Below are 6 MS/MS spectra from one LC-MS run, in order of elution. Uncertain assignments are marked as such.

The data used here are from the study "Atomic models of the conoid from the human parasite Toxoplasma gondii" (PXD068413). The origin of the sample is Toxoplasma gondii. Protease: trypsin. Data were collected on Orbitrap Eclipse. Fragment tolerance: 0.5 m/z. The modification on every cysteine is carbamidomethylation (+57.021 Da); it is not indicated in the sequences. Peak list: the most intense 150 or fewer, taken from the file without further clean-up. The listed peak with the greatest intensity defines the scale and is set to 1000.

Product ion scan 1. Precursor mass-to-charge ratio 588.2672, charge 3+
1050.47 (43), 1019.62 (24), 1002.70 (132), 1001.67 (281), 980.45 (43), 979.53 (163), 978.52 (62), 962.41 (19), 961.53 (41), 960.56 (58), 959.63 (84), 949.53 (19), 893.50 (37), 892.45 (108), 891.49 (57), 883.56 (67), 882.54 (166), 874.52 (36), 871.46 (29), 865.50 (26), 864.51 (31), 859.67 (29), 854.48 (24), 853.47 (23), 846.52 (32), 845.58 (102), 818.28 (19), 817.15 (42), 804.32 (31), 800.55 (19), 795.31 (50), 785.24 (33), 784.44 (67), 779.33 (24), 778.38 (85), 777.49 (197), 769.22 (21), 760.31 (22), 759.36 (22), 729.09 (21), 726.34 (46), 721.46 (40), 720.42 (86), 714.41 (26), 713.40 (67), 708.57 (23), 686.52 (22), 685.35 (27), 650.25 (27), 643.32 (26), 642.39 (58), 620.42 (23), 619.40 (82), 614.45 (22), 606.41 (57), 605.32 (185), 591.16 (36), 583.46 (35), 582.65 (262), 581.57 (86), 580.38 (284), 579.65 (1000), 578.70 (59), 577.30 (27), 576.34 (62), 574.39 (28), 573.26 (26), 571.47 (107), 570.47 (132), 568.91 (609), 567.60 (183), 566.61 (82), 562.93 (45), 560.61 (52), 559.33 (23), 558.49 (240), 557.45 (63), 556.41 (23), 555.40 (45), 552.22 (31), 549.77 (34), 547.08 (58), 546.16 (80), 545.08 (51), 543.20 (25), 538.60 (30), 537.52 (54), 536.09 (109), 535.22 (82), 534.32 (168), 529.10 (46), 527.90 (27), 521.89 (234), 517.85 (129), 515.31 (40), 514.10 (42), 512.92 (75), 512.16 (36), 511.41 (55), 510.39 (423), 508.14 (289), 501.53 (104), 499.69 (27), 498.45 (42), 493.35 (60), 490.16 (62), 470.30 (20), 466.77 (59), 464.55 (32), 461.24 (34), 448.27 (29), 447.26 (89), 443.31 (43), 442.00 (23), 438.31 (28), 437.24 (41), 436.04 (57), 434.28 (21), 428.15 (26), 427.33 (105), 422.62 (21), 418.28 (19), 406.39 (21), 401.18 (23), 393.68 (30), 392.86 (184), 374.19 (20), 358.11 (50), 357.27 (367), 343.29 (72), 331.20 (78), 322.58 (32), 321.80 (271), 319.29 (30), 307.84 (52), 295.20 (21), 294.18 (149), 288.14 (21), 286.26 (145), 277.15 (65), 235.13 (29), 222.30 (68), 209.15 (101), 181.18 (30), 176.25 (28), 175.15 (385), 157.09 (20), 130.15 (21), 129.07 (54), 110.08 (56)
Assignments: b13^2 (579.65), y1 (175.15), b8^2 (357.27), b7^2 (321.80), precursor-18^3 (582.65), y9 (777.49), y7 (605.32), b9^2 (392.86), y6 (534.32), y11 (979.53), b6^2 (286.26), y10 (892.45), b10-18^2 (427.33), b18^3 (501.53), b2 (209.15), y5 (447.26), y8 (720.42), y9 isotope (778.38), b8 (713.40), b9 (784.44), b7 (642.39), y7 isotope (606.41), y11 isotope (980.45), b4 (443.31), y12 (1050.47), y8 isotope (721.46), y10 isotope (893.50), a2 (181.18), y3 (319.29), y5 isotope (448.27), b10 (871.46), b8 isotope (714.41), b7 isotope (643.32)
Leading candidate: HAPHAGAAASN[Deamidated]GDASGAGSR, probability 0.90
Bonds covered: 15 of 19

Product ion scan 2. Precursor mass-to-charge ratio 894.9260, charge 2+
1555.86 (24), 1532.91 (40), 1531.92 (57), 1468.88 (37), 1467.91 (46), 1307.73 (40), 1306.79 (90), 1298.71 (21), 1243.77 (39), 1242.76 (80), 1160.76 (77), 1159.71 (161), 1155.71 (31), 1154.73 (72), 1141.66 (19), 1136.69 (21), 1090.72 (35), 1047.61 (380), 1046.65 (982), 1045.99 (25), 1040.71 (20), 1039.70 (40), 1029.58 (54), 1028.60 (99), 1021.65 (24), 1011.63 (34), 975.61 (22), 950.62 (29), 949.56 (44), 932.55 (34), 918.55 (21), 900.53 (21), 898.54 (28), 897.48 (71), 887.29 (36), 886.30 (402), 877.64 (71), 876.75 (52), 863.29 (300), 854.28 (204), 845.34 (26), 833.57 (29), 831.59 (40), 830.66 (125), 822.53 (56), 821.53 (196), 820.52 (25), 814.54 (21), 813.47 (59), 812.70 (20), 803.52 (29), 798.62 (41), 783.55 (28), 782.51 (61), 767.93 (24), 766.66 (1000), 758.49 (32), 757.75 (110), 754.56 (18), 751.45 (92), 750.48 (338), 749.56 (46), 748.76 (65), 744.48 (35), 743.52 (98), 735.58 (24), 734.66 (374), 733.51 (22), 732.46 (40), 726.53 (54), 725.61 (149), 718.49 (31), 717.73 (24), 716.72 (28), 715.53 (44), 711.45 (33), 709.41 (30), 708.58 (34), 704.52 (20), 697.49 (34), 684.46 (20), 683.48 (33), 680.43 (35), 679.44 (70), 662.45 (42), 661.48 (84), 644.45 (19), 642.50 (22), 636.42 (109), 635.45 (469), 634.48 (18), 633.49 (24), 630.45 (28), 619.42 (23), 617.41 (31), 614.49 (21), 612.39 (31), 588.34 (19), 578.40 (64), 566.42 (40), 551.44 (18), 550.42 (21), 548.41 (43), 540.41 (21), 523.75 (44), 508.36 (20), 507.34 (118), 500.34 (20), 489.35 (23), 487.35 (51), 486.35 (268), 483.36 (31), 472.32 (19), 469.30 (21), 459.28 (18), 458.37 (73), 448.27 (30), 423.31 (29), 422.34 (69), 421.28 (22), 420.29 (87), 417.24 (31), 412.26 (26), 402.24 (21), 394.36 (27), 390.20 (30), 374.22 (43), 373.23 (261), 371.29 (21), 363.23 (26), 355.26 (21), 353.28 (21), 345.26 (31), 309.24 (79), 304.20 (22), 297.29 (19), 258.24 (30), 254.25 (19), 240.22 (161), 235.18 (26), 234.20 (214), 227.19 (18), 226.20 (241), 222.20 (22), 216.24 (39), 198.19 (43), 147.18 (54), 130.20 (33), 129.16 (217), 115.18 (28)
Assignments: y15^2 (766.66), y11 (1046.65), y7 (635.45), precursor-18^2 (886.30), y11 isotope (1047.61), y8 (750.48), y1-18 (129.16), y2 (234.20), y9 (821.53), b2-18 (240.22), y12 (1159.71), b6-18 (725.61), y16^2 (830.66), y5 (507.34), y15-18^2 (757.75), y7 isotope (636.42), y11-18 (1028.60), b6 (743.52), y8 isotope (751.45), y13 (1306.79), y4 (420.29), y12 isotope (1160.76), b10 (1154.73), y6 (578.40), y15 (1531.92), y1 (147.18), a6 (715.53), y10 (949.56), b9 (1039.70), y13 isotope (1307.73), y15 isotope (1532.91), y8-18 (732.46), y2-18 (216.24), b6 isotope (744.48), y10-17 (932.55), a9 (1011.63), b10 isotope (1155.71), y3-18 (345.26), b5-18 (612.39), b4 (483.36), y7-18 (617.41), b2 (258.24), y9-18 (803.52), b5 (630.45), y3 (363.23), b15 (1555.86), b9-18 (1021.65), y5-18 (489.35), y4 isotope (421.28), b10-18 (1136.69), b3 (355.26), y5 isotope (508.36), b9 isotope (1040.71), y12-18 (1141.66)
Leading candidate: EKPQM[Oxidation]LPQAN[Deamidated]GASGESK, probability 0.99
Bonds covered: 16 of 16

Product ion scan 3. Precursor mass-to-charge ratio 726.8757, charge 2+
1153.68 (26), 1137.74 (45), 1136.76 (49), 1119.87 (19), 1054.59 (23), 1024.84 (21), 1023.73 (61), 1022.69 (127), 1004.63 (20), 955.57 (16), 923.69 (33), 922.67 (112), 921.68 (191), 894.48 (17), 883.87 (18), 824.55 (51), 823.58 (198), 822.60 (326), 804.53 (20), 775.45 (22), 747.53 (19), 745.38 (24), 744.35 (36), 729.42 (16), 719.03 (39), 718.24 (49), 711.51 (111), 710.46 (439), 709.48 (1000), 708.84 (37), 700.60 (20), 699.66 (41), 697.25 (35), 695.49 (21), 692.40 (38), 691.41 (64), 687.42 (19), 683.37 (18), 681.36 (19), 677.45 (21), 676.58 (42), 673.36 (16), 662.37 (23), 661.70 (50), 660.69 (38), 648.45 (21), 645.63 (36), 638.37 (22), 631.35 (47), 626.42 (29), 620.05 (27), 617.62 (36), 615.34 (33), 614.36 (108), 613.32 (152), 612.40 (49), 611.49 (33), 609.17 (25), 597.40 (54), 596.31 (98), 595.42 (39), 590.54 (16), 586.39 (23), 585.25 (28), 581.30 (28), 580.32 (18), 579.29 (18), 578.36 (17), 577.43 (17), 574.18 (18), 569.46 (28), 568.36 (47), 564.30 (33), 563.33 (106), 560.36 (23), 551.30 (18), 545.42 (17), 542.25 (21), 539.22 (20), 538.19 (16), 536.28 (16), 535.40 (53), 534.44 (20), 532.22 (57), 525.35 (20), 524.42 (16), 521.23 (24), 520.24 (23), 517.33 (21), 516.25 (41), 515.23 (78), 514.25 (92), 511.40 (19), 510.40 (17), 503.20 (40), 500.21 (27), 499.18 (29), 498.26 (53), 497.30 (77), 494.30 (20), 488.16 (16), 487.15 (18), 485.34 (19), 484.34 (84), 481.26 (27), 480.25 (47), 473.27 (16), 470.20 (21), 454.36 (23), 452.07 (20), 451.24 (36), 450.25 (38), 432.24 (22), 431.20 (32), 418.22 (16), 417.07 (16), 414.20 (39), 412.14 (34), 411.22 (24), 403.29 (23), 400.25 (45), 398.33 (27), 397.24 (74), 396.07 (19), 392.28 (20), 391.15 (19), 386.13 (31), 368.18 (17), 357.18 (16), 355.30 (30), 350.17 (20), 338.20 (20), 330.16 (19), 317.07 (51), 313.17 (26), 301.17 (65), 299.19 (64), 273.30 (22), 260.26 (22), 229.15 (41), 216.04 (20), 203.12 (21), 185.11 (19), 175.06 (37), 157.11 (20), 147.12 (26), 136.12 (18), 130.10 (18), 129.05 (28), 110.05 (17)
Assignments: y6 (709.48), y6 isotope (710.46), y7 (822.60), y7 isotope (823.58), y8 (921.68), b6-18 (613.32), y9 (1022.69), y8 isotope (922.67), b5-18 (514.25), y4 (484.34), y3 (397.24), y6-18 (691.41), b3-18 (299.19), y9 isotope (1023.73), b5 (532.22), y5 (612.40), y10 (1136.76), b6 (631.35), y5-17 (595.42), b4-17 (414.20), a2 (175.06), b7 (744.35), b4 (431.20), y3 isotope (398.33), y1 (147.12), y2 (260.26), b2 (203.12), y9-18 (1004.63), y4 isotope (485.34)
Leading candidate: N[Deamidated]SNNTVIPQSHLK, probability 0.75 / NSN[Deamidated]NTVIPQSHLK, probability 0.20
Too few site-determining ions to place the modification firmly.

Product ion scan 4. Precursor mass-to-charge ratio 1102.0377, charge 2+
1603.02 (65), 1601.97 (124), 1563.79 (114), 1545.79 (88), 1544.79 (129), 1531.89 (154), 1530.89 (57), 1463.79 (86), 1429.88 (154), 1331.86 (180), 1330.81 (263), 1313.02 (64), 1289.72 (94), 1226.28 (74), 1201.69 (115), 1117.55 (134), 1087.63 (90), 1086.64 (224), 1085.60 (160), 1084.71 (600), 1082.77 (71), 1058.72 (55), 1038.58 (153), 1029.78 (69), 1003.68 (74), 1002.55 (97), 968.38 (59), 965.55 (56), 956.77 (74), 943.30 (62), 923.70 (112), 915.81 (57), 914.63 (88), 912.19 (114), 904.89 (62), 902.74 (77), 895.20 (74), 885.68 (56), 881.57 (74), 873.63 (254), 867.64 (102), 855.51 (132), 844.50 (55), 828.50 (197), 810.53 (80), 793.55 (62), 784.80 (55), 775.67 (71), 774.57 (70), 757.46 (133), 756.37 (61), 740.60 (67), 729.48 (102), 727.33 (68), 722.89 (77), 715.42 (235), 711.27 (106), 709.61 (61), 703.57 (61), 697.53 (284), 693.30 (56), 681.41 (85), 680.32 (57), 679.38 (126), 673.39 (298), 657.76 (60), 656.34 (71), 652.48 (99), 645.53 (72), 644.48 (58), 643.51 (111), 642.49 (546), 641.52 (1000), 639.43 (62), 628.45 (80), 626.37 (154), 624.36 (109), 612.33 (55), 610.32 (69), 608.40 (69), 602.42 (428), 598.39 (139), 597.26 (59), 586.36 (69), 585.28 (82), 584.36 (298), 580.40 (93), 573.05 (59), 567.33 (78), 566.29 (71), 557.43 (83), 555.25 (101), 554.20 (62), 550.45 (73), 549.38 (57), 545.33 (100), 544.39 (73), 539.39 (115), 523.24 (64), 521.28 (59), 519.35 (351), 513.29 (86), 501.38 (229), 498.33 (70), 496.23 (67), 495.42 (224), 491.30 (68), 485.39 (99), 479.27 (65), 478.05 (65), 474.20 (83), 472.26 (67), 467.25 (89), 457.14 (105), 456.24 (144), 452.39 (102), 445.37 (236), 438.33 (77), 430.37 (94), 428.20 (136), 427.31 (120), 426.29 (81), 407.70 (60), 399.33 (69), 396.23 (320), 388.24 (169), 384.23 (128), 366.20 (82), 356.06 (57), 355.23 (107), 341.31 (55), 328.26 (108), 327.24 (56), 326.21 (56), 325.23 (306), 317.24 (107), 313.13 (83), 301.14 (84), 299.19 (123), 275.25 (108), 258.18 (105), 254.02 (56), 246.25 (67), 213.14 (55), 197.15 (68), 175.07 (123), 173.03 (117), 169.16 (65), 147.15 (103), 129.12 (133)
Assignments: y6 (641.52), y6 isotope (642.49), b5 (602.42), b5-18 (584.36), b6 (673.39), y13 (1330.81), b8 (873.63), y4 (445.37), y11 (1086.64), y13 isotope (1331.86), y14 (1429.88), b4-18 (456.24), b10 (1117.55), b7-17 (757.46), y1-18 (129.12), b8-18 (855.51), b15-18 (1544.79), y16 (1601.97), y4-18 (427.31), y12 (1201.69), b3-18 (355.23), y3 (317.24), y1 (147.15), b9 (1002.55), b12 (1289.72), y11 isotope (1087.63), y9 (914.63), b14 (1463.79), b4 (474.20), b9 isotope (1003.68), y5 (544.39), b6-17 (656.34), b7 (774.57), y7 (740.60), y2 (246.25), y16 isotope (1603.02), y9 isotope (915.81), y15 (1530.89)
Leading candidate: KDETQATVEN[Deamidated]GDSSVPVQAVK, probability 0.98
Bonds covered: 15 of 20

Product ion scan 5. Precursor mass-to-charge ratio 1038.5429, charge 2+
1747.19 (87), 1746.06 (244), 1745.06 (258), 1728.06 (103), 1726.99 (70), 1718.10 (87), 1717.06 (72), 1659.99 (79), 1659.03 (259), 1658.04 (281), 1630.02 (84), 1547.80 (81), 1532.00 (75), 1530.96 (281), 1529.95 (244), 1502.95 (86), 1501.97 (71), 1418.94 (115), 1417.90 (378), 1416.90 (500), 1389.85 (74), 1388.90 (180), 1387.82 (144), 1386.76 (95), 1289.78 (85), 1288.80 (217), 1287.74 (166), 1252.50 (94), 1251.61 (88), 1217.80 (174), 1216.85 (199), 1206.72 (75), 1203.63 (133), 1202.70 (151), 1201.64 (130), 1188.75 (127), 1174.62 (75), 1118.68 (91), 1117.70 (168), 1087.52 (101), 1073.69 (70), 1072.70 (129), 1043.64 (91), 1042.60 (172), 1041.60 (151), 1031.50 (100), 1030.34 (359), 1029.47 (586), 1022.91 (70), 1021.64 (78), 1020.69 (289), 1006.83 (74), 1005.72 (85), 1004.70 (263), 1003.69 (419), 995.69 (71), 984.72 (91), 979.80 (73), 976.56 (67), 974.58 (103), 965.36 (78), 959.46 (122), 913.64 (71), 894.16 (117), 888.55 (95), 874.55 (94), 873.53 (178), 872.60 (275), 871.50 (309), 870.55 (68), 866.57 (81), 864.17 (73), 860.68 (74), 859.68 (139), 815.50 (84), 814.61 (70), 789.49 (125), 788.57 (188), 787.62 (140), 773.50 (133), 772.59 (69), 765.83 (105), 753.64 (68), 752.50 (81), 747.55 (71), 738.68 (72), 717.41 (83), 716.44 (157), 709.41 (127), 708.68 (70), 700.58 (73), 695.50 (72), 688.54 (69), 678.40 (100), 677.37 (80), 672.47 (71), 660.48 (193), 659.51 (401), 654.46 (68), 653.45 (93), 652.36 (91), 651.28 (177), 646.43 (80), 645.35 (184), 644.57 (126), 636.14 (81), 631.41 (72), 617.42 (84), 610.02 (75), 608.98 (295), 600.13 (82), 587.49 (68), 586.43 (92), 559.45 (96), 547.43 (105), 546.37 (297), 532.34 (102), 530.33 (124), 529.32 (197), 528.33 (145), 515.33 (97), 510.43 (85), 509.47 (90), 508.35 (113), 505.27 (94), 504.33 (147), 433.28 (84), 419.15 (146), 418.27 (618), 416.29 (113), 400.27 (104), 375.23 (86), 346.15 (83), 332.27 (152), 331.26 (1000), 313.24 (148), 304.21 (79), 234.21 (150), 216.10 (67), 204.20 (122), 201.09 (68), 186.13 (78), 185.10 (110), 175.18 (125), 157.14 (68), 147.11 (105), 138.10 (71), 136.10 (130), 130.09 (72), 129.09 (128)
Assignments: y3 (331.26), y4 (418.27), precursor-18^2 (1029.47), b13 (1416.90), b9 (1003.69), y6 (659.51), b13 isotope (1417.90), b8-17 (871.50), y5 (546.37), b14 isotope (1530.96), b15 (1658.04), b9 isotope (1004.70), b15 isotope (1659.03), b16 (1745.06), b14 (1529.95), b16 isotope (1746.06), y12 (1288.80), b11 (1216.85), y6 isotope (660.48), y7 (788.57), a13 (1388.90), b11 isotope (1217.80), b10 (1117.70), b12 (1287.74), y2 (234.21), y4 isotope (419.15), b7 (787.62), y8 (859.68), y10 (1072.70), b3-17 (416.29), y5 isotope (547.43), y1 (147.11), b16-17 (1728.06), b4 (532.34), b4-17 (515.33), b8 (888.55), b10 isotope (1118.68), y12 isotope (1289.78), b3 (433.28), a5 (617.42), a15 (1630.02), b2 (304.21), a16 (1717.06), a14 (1501.97), b16-18 (1726.99), y10 isotope (1073.69), a6 (688.54), y15^2 (772.59), b8-18 (870.55)
Leading candidate: FREVIAATDNVAEIQSPSK selected as M+1, probability 0.98
Bonds covered: 15 of 18

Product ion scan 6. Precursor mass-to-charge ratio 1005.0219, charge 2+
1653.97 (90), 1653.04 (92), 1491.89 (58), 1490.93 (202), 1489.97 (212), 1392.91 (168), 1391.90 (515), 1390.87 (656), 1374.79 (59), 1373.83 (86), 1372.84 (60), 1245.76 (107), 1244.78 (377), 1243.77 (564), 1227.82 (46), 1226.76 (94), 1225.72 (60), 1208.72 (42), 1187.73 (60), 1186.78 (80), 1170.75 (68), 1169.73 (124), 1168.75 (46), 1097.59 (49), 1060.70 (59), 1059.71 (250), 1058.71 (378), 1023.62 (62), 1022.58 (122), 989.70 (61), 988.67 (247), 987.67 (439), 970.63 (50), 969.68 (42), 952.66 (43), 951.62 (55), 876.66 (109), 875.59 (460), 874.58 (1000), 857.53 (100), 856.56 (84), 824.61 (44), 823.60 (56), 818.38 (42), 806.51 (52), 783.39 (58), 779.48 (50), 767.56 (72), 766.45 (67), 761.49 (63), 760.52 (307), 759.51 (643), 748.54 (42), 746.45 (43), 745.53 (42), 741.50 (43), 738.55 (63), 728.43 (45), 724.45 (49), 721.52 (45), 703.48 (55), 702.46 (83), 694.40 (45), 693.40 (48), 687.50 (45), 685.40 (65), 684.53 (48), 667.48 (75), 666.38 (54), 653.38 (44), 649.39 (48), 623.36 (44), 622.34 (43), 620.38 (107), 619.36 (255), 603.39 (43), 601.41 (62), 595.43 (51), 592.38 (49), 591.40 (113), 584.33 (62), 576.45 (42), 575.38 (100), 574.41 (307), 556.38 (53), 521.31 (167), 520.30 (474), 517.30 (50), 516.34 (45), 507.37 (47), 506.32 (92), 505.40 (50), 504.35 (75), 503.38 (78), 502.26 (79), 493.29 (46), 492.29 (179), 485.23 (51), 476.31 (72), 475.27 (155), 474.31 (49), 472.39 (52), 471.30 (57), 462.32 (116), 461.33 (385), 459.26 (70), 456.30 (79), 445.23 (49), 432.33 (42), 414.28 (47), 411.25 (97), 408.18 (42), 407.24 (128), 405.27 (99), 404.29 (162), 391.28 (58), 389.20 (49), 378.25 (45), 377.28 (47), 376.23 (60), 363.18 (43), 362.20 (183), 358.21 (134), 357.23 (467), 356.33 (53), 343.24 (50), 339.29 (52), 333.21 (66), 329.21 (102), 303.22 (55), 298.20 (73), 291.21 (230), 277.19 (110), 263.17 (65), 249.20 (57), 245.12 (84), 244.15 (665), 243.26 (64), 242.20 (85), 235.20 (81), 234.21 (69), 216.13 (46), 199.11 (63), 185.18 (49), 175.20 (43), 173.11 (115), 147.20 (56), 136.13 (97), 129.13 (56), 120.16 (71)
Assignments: y9 (874.58), b3 (244.15), y14 (1390.87), y8 (759.51), y13 (1243.77), y14 isotope (1391.90), b5 (520.30), b4 (357.23), y9 isotope (875.59), y10 (987.67), y5 (461.33), y11 (1058.71), y13 isotope (1244.78), y6 (574.41), y8 isotope (760.52), b6 (619.36), y11 isotope (1059.71), y10 isotope (988.67), y3 (291.21), y15 (1489.97), y15 isotope (1490.93), a5 (492.29), b5 isotope (521.31), y4 (404.29), b4 isotope (358.21), y12-17 (1169.73), b10 (1022.58), y5 isotope (462.32), b2 (173.11), a6 (591.40), b6 isotope (620.38), a4 (329.21), y6 isotope (575.38), y9-17 (857.53), imm Y (136.13), y13-17 (1226.76), y16 (1653.04), y16 isotope (1653.97), y14-17 (1373.83), y9-18 (856.56), y7 (702.46), y12 (1186.78), b5-18 (502.26), imm F (120.16), y2 (234.21), y12-17 isotope (1170.75), b7 (766.45), b10 isotope (1023.62), b6-18 (601.41), y12 isotope (1187.73), y14-18 (1372.84), y13-18 (1225.72), y14-17 isotope (1374.79), y1 (147.20), b8 (823.60), y1-18 (129.13), b9 (951.62), y6-18 (556.38), b4-18 (339.29), y10-17 (970.63), y7-18 (684.53), y12-18 (1168.75), y13-17 isotope (1227.82), y8-18 (741.50), b9 isotope (952.66), y10-18 (969.68)
Leading candidate: DGALYVFGQAIN[Deamidated]GQLGLGSK, probability 0.95
Bonds covered: 18 of 19